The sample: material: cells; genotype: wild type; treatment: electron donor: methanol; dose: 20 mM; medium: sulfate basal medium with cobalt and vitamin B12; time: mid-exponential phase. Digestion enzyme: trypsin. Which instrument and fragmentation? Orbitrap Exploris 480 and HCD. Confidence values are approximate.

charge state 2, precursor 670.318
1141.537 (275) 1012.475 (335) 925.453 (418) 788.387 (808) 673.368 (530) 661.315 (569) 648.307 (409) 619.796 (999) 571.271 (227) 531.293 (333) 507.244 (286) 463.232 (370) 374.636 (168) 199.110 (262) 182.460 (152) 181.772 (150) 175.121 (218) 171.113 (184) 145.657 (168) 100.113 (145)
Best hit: TPESHDAATSPAR
How sure: 99%
Other contenders: none found
Mods: none
Cleavages seen: 8 of 12
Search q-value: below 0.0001
From protein: Uncharacterized protein (C3Y92_05480, A0A4V0YQL5)
Measured neutral mass: 1338.621 Da
Order not shown by the fragments: T9-A12
Peak labels: 171.113: a2 | 175.121: y1 | 199.110: b2 | 463.232: y9^2 | 531.293: y5 | 571.271: y11^2 | 619.796: y12^2 | 661.315: parent-H2O^2 | 673.368: y7 | 788.387: y8 | 925.453: y9 | 1012.475: y10 | 1141.537: y11